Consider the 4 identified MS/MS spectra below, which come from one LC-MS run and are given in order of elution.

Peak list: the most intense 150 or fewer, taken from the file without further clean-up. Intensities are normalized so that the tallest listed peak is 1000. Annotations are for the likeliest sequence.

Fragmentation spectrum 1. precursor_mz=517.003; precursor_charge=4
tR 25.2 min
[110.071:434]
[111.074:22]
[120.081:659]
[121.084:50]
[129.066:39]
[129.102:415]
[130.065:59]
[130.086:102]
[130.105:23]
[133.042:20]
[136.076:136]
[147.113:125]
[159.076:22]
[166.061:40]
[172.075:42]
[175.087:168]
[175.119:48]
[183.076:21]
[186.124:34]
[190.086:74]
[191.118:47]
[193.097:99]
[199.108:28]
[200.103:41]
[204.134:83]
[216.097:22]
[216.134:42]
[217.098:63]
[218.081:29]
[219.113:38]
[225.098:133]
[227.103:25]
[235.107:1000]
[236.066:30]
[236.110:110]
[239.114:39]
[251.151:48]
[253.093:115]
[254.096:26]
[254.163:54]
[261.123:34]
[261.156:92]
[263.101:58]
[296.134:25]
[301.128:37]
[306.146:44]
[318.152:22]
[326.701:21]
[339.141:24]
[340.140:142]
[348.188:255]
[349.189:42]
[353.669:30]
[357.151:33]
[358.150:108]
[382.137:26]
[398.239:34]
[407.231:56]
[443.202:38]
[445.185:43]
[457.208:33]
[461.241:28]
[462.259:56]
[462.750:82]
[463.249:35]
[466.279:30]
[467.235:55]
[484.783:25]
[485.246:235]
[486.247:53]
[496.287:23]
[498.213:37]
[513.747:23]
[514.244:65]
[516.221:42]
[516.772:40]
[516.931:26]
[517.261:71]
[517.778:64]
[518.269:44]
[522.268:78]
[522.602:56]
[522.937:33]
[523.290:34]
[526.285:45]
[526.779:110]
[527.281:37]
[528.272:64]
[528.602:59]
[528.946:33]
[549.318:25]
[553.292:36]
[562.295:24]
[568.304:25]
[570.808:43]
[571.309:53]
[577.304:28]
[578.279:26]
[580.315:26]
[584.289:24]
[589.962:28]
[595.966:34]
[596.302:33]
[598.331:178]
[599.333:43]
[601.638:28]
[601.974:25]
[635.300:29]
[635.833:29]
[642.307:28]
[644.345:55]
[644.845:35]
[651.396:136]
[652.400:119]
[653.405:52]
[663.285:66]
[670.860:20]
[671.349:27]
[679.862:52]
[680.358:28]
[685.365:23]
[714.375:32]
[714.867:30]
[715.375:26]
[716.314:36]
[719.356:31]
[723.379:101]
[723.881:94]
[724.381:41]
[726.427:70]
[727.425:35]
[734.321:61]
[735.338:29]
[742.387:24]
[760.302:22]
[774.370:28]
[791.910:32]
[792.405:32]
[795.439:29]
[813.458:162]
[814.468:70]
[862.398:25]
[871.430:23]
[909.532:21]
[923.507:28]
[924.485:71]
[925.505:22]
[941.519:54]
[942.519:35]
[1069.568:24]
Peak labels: y(1) (147.113), y(2) (204.134), y(3) (261.156), y(4) (348.188), y(5) (485.246), y(6) (598.331), y(7) (726.427), y(8) (813.458), y(8)++ (407.231), y(9) (941.519), y(10) (1069.568), y(11)++ (570.808), y(12)++ (644.345), y(13)++ (679.862), y(14)++ (723.379), y(15)++ (791.910), y(15)+++ (528.272), y(17)+++ (601.638), b(2) (263.101), y(1)-H2O (129.102), y(1)-NH3 (130.086), y(2)-H2O (186.124), y(5)-H2O (467.235), y(6)-H2O (580.315), y(8)-H2O (795.439), y(9)-H2O (923.507), y(9)-NH3 (924.485), y(9)-H2O++ (462.259), y(9)-NH3++ (462.750), y(10)-H2O++ (526.285), y(10)-NH3++ (526.779), y(11)-NH3++ (562.295), y(12)-NH3++ (635.833), y(13)-H2O++ (670.860), y(13)-NH3++ (671.349), y(14)-H2O++ (714.375), y(14)-NH3++ (714.867), b(7)-H2O (760.302), a(2) (235.107), SA internal (159.076), AF-CO internal (191.118), AQ internal (200.103), QS internal (216.097), SK internal (216.134), AF internal (219.113), HS internal (225.098), IH internal (251.151), HSA internal (296.134), YH internal (301.128), SAF internal (306.146), HSGG internal (339.141), GYH internal (358.150), HSAF internal (443.202), GYHS internal (445.185), SKIH internal (466.279), imm(H) (110.071), imm(F) (120.081), imm(Y) (136.076), imm(H) iso1 (111.074), imm(F) iso1 (121.084), y(1)-H2O iso1 (130.105), a(2) iso1 (236.110), y(4) iso1 (349.189), y(9)-NH3++ iso1 (463.249), y(5) iso1 (486.247), y(10)-NH3++ iso1 (527.281), y(15)+++ iso1 (528.602), y(11)++ iso1 (571.309), y(6) iso1 (599.333), y(17)+++ iso1 (601.974), y(12)++ iso1 (644.845), y(13)++ iso1 (680.358), y(14)-NH3++ iso1 (715.375), y(14)++ iso1 (723.881), y(14)++ iso2 (724.381), y(7) iso1 (727.425), y(15)++ iso1 (792.405), y(8) iso1 (814.468), y(9) iso1 (942.519)
Interpretation: DFGYHSAFAQQSKIHSGGK 99%

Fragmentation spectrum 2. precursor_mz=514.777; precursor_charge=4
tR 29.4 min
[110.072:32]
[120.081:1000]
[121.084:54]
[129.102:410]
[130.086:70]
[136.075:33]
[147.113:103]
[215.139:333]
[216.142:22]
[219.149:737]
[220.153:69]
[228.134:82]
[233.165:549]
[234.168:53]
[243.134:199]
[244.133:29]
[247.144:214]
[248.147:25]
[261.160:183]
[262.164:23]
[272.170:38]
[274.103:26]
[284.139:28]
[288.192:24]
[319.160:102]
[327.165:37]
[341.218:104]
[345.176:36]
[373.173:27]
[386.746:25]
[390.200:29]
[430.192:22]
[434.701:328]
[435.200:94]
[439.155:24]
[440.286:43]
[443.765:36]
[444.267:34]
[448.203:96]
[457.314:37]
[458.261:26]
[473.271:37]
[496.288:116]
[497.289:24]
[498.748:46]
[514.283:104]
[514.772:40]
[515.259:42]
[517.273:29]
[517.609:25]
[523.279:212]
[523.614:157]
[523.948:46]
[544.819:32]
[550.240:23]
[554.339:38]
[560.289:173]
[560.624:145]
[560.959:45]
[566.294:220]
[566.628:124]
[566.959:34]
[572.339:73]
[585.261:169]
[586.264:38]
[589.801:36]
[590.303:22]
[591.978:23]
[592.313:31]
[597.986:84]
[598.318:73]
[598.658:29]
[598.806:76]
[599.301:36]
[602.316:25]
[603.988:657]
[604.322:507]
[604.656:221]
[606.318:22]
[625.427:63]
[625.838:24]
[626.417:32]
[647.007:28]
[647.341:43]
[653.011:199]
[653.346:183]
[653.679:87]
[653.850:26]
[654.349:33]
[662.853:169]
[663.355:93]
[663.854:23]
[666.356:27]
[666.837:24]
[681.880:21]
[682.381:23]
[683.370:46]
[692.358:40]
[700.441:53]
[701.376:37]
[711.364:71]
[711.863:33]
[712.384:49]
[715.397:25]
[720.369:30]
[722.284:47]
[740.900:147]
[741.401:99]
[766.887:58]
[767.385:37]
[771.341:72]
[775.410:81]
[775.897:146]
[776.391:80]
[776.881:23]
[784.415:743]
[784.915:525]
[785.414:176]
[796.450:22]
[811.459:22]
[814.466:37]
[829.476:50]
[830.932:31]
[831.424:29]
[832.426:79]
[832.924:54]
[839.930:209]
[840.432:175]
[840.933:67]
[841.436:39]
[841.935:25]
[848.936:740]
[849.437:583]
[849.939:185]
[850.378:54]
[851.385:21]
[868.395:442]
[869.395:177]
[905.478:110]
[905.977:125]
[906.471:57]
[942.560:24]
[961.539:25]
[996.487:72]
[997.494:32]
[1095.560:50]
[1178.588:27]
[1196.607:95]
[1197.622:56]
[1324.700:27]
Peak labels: y(1) (147.113), y(3) (319.160), y(4) (448.203), y(5) (585.261), y(6) (771.341), y(7) (868.395), y(7)++ (434.701), y(8) (996.487), y(8)++ (498.748), y(9) (1095.560), y(10) (1196.607), y(10)++ (598.806), y(11) (1324.700), y(11)++ (662.853), y(12)++ (712.384), y(13)++ (740.900), y(14)++ (784.415), y(14)+++ (523.279), y(15)++ (848.936), y(15)+++ (566.294), y(16)++ (905.478), y(16)+++ (603.988), y(17)+++ (653.011), b(2) (247.144), b(9) (961.539), y(1)-H2O (129.102), y(1)-NH3 (130.086), y(4)-H2O (430.192), y(7)-H2O (850.378), y(10)-H2O (1178.588), y(10)-H2O++ (589.801), y(14)-H2O++ (775.410), y(14)-NH3++ (775.897), y(15)-H2O++ (839.930), a(2) (219.149), LE-CO internal (215.139), FL-CO internal (233.165), LE internal (243.134), FL internal (261.160), ESG internal (274.103), PW internal (284.139), ESGV internal (373.173), FLE internal (390.200), HEGD internal (439.155), KTVK internal (457.314), PWHE internal (550.240), PWHEGD internal (722.284), imm(H) (110.072), imm(F) (120.081), imm(F) iso1 (121.084), LE-CO internal iso1 (216.142), a(2) iso1 (220.153), FL-CO internal iso1 (234.168), b(2) iso1 (248.147), FL internal iso1 (262.164), y(7)++ iso1 (435.200), y(14)+++ iso1 (523.614), y(14)+++ iso2 (523.948), y(15)+++ iso1 (566.628), y(15)+++ iso2 (566.959), y(5) iso1 (586.264), y(10)-H2O++ iso1 (590.303), y(16)+++ iso1 (604.322), y(16)+++ iso2 (604.656), y(17)+++ iso1 (653.346), y(17)+++ iso2 (653.679), y(11)++ iso1 (663.355), y(11)++ iso2 (663.854), y(13)++ iso1 (741.401), y(14)++ iso1 (784.915), y(14)++ iso2 (785.414), y(15)-H2O++ iso1 (840.432), y(15)-H2O++ iso2 (840.933), y(15)-H2O++ iso3 (841.436), y(15)++ iso1 (849.437), y(15)++ iso2 (849.939), y(7)-H2O iso1 (851.385), y(7) iso1 (869.395), y(16)++ iso1 (905.977), y(16)++ iso2 (906.471), y(8) iso1 (997.494)
Interpretation: VFLESGVKTVKPWHEGDK 99%

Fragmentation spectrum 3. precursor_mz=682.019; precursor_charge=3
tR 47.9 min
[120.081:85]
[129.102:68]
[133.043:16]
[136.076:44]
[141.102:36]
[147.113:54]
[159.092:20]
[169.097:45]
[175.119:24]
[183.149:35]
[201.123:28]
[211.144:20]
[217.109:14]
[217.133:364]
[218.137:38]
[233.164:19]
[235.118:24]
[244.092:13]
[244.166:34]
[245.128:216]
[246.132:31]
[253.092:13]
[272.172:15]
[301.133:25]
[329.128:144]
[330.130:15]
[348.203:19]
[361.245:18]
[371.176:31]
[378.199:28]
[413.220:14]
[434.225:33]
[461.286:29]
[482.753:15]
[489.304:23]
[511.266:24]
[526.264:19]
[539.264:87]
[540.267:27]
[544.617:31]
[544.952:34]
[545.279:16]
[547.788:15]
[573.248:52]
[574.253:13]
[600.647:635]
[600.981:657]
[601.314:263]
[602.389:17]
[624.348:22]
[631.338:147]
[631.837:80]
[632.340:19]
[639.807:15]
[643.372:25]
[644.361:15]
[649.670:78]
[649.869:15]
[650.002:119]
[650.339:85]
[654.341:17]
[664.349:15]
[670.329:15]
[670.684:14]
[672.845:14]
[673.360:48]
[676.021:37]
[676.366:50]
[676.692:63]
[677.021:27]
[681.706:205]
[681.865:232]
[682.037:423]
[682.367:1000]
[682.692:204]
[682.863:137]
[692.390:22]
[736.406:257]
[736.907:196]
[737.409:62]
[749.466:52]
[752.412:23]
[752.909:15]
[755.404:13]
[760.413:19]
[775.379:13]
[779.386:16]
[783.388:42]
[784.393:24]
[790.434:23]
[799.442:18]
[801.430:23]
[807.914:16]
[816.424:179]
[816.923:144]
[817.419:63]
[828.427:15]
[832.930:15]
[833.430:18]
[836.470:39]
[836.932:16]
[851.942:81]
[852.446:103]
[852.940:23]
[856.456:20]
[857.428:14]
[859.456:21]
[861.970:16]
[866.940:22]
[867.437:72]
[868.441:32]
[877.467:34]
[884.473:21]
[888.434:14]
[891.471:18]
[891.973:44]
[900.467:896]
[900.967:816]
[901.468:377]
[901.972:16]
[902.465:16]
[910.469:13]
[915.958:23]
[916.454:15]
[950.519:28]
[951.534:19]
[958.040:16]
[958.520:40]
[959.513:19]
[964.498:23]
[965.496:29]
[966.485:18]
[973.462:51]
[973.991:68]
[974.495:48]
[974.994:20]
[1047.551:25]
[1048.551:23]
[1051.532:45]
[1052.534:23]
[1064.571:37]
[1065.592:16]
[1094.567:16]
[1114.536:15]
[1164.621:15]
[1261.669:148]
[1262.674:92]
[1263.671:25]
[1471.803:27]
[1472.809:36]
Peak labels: y(1) (147.113), y(2) (244.166), y(5) (643.372), y(6) (790.434), y(7) (877.467), y(8) (964.498), y(8)++ (482.753), y(9) (1051.532), y(9)++ (526.264), y(10) (1164.621), y(11) (1261.669), y(11)++ (631.338), y(13) (1471.803), y(13)++ (736.406), y(14)++ (816.424), y(15)++ (851.942), y(16)++ (900.467), y(16)+++ (600.647), y(17)++ (973.991), y(17)+++ (649.670), b(2) (245.128), b(4) (413.220), b(5) (573.248), b(7) (783.388), b(15)++ (807.914), y(1)-H2O (129.102), y(7)-H2O (859.456), y(16)-H2O++ (891.471), y(17)-NH3++ (965.496), a(2) (217.133), p-H2O+++ (676.021), PA-CO internal (141.102), PA internal (169.097), PI-CO internal (183.149), LS internal (201.123), PI internal (211.144), PAC[+57.0215] internal (329.128), C[+57.0215]PI internal (371.176), PAC[+57.0215]PI internal (539.264), imm(F) (120.081), imm(C(cam)) (133.043), imm(W) (159.092), a(2) iso1 (218.137), b(2) iso1 (246.132), PAC[+57.0215] internal iso1 (330.130), PAC[+57.0215]PI internal iso1 (540.267), b(5) iso1 (574.253), y(16)+++ iso1 (600.981), y(16)+++ iso2 (601.314), y(11)++ iso1 (631.837), y(11)++ iso2 (632.340), y(17)+++ iso1 (650.002), y(17)+++ iso2 (650.339), y(13)++ iso1 (736.907), y(13)++ iso2 (737.409), b(7) iso1 (784.393), y(14)++ iso1 (816.923), y(14)++ iso2 (817.419), y(15)++ iso1 (852.446), y(16)++ iso1 (900.967), y(16)++ iso2 (901.468), y(16)++ iso3 (901.972), y(17)++ iso1 (974.495), y(17)++ iso2 (974.994), y(9) iso1 (1052.534), y(11) iso1 (1262.674), y(11) iso2 (1263.671), y(13) iso1 (1472.809)
Interpretation: PFPAC[+57.0215]PIPLSSSFGRWPK 99%

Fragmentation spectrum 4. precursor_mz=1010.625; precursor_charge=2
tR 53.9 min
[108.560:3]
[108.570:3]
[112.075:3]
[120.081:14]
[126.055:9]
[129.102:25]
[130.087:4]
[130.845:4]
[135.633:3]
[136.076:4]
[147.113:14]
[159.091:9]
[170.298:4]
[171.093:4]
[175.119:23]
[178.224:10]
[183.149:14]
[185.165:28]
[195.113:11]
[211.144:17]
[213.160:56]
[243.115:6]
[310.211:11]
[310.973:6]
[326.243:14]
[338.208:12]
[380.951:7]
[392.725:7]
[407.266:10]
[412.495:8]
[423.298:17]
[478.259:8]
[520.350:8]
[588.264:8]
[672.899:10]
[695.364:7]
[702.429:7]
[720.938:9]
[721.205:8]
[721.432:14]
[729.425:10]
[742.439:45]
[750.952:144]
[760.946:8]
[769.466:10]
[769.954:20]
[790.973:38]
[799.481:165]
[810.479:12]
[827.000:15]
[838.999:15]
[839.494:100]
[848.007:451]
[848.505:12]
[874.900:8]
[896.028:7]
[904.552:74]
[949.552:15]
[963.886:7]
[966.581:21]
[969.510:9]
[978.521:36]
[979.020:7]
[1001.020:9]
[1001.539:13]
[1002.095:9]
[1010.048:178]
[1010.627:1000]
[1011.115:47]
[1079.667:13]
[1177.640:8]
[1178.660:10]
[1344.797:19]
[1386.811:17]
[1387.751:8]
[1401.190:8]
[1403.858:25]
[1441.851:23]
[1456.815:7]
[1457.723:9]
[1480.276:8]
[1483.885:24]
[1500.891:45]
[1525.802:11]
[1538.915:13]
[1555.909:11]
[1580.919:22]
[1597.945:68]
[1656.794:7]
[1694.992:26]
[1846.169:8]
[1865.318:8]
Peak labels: y(1) (175.119), y(9) (966.581), y(10) (1079.667), y(13) (1403.858), y(13)++ (702.429), y(14) (1500.891), y(14)++ (750.952), y(15) (1597.945), y(15)++ (799.481), y(16) (1694.992), y(16)++ (848.007), y(17)++ (904.552), b(2) (213.160), b(3) (326.243), b(4) (423.298), b(5) (520.350), y(9)-NH3 (949.552), y(13)-NH3 (1386.811), y(14)-NH3 (1483.885), y(14)-NH3++ (742.439), y(15)-NH3 (1580.919), y(15)-NH3++ (790.973), y(16)-H2O++ (838.999), y(16)-NH3++ (839.494), y(17)-NH3++ (896.028), a(2) (185.165), p++ (1010.627), LP-CO internal (183.149), PP internal (195.113), LP internal (211.144), VLP internal (310.211), VLPP internal (407.266), y(16)++ iso1 (848.505)
Interpretation: LVLPPPPQVLPLLSPARGR 90%

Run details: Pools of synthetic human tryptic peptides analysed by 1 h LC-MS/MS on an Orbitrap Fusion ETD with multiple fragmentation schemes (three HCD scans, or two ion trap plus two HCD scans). Sample details: run type: standard. Fragmentation = HCD. Material: synthetic peptides.